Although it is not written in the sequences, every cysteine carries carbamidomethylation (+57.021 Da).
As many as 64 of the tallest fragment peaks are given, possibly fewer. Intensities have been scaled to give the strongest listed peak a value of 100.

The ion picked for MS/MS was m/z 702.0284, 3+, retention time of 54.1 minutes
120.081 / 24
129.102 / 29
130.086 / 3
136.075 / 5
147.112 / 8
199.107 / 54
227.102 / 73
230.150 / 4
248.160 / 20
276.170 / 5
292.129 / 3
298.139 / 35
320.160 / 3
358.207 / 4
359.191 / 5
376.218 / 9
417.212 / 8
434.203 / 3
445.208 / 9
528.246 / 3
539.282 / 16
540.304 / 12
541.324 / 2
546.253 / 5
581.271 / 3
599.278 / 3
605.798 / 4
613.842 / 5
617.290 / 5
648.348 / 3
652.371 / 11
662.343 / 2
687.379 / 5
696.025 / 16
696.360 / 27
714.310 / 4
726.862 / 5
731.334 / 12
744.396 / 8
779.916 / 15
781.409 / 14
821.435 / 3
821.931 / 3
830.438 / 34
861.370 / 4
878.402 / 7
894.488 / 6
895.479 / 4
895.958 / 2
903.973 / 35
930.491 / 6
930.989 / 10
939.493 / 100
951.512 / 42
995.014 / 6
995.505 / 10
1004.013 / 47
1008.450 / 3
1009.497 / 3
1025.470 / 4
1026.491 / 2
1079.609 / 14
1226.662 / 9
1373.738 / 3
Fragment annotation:
  120.081 immonium F
  129.102 y1-18
  130.086 y1-17
  136.075 immonium Y
  147.112 y1
  199.107 a2
  227.102 b2
  230.150 y2-18
  248.160 y2
  276.170 FK internal
  292.129 YQ internal
  298.139 b3
  320.160 AFT internal
  358.207 y3-18
  359.191 y3-17
  376.218 y3
  417.212 a4
  434.203 FTAN internal
  445.208 b4
  528.246 b5-18
  539.282 y4
  540.304 y9^2+
  546.253 b5
  599.278 b6-18
  605.798 b11^2+
  613.842 y10^2+
  617.290 b6
  652.371 y5
  662.343 b12^2+
  687.379 y11^2+
  696.025 parent-18^3+
  696.360 parent-17^3+
  714.310 b7-17
  726.862 b13^2+
  731.334 b7
  744.396 y12^2+
  779.916 y13^2+
  781.409 y6
  821.435 y14-18^2+
  821.931 y14-17^2+
  830.438 y14^2+
  861.370 b8-17
  878.402 b8
  894.488 y7
  903.973 y15^2+
  930.491 y16-18^2+
  930.989 y16-18^2+ isotope
  939.493 y16^2+
  951.512 y8
  995.014 y17-18^2+
  995.505 y17-17^2+
  1004.013 y17^2+
  1008.450 b9-17
  1025.470 b9
  1079.609 y9
  1373.738 y11
Proposed sequence: PEAFTANFFKGLEIYQTK [high, 99%]
Modified residues: none | Chemical formula: C100H146N22O28 | Theoretical neutral mass: 2103.0677 Da | Precursor error: -2.1 ppm | Backbone bonds with an ion: 17 of 17 | Observed mass: 2103.063 Da | Residues whose order the peaks leave open: none

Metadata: Sample details: run type: standard. Fragmented by HCD. No biological sample was used; the peptides were synthesised.